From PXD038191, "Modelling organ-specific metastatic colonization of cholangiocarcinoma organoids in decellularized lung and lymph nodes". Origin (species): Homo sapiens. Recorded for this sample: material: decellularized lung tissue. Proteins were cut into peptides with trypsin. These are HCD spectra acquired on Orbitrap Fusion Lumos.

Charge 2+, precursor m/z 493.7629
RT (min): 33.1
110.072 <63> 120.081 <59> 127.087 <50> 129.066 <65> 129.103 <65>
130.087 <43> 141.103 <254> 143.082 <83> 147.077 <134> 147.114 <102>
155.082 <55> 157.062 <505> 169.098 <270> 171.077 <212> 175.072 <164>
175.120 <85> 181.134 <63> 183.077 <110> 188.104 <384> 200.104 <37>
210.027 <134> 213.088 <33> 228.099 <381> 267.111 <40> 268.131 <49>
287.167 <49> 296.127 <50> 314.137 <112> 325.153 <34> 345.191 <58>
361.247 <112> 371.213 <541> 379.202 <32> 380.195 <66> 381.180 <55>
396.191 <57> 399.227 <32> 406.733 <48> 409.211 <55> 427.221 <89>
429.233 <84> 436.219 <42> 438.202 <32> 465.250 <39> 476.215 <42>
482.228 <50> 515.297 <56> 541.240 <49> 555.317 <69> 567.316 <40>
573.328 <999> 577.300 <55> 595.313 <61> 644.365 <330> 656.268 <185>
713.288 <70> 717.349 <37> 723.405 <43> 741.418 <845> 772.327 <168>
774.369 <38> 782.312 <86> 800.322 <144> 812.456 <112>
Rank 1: SSAPAPDTLK 0.99
Modifications: none
Calculated mass: 985.5080 Da
Precursor mass error: +3.3 ppm
Cleavages seen: 6 of 9
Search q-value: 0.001
Source protein: Collagen alpha-4(IV) chain (COL4A4, P53420)
Protein's organism: Homo sapiens
Specificity: one end was not made by the enzyme
Ion assignments:
129.10	y1-H2O
130.09	y1-NH3
141.10	internal AP-CO
147.08	a2
147.11	y1
157.06	b2-H2O
169.10	internal AP
175.07	b2
213.09	internal PD
228.10	b3-H2O
287.17	y5^2
296.13	internal PDT-H2O
314.14	internal PDT
325.15	b4-H2O
361.25	y3
371.21	y7^2
381.18	internal PAPD
396.19	b5-H2O
406.73	y8^2
427.22	internal PDTL
482.23	internal PAPDT
555.32	y5-H2O
573.33	y5
595.31	internal PAPDTL
644.37	y6
723.41	y7-H2O
741.42	y7
812.46	y8